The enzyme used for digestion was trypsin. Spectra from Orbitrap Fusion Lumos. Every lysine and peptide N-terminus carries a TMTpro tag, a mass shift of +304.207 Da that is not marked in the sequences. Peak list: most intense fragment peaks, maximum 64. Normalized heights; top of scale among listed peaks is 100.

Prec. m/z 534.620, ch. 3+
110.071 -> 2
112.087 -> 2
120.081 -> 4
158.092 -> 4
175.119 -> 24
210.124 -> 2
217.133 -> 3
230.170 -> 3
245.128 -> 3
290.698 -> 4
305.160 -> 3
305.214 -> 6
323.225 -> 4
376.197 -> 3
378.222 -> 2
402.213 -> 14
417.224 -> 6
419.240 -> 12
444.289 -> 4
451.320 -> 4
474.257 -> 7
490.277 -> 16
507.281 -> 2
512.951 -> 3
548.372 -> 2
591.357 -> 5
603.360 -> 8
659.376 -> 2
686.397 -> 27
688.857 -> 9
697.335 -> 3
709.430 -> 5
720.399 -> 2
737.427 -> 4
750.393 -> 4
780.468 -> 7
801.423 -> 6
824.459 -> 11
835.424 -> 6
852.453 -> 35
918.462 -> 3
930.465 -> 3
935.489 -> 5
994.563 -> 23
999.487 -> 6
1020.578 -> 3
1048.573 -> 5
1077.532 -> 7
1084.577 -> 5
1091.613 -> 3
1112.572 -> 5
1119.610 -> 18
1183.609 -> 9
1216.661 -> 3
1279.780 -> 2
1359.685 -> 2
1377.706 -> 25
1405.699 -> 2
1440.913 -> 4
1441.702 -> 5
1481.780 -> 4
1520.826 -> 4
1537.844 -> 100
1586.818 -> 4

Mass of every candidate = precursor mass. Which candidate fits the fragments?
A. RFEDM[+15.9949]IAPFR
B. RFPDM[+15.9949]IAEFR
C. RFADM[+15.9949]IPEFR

Answer: A
Totals of matched b and y ions: 11 for A, 1 for B and 1 for C.

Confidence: 99%
What each peak is: b4 = 852.45, y6-64 = 686.40, y1 = 175.12, b7-64 = 1119.61, y4 = 490.28, y3-17 = 402.21, y3 = 419.24, a4 = 824.46, b7 = 1183.61, y5 = 603.36, y9-64 = 1077.53, b5 = 999.49, b4-17 = 835.42, precursor(2+) = 801.42, intact tag = 305.21, b5-64 = 935.49, a6 = 1084.58, b2-17 = 591.36, b6-64 = 1048.57, b6 = 1112.57, a3 = 709.43, imm(F) = 120.08, y6 = 750.39, y1-17 = 158.09, b3 = 737.43, b8-64 = 1216.66, y8-64 = 930.47, y2-17 = 305.16, b3-17 = 720.40, imm(R-17) = 112.09, y3(2+) = 210.12